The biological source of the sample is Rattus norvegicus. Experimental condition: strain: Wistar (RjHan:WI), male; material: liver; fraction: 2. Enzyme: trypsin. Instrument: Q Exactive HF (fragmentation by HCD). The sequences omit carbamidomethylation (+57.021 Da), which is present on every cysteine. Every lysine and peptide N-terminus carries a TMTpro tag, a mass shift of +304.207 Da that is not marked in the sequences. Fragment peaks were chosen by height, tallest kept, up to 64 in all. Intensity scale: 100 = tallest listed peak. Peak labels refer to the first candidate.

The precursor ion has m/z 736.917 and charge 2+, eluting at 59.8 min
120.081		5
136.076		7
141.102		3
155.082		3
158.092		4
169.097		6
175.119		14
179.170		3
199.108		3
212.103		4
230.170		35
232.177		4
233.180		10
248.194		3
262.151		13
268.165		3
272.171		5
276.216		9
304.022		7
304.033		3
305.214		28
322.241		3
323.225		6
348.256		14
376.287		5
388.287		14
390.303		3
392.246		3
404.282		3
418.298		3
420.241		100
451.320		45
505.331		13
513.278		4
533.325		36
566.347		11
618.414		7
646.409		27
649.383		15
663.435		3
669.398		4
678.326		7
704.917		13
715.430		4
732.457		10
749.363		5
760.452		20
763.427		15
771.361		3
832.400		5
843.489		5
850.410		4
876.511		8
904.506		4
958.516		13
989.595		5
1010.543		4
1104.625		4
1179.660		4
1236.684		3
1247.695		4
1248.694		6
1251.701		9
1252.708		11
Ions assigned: whole tag = 305.214; a1 = 392.246; b1 = 420.241; y1 = 451.320; a2 = 505.331; b2 = 533.325; y2 = 566.347; a3 = 618.414; b3 = 646.409; y3-CH4SO = 649.383; precursor-CH4SO²⁺ = 704.917; a4 = 732.457; b4 = 760.452; y4-CH4SO = 763.427; b5-CH4SO = 843.489; y5-CH4SO = 876.511; b6-CH4SO = 958.516; y6-CH4SO = 989.595
Candidates:
1. DILNM[Oxidation]DK (almost certain)
PTMs: oxidation on M5
Molecular formula: C51[13C]14H111N11[15N]4O20S
Bond coverage: 6 of 6
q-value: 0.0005
Protein's organism: Rattus norvegicus
Precursor neutral mass: 1471.819 Da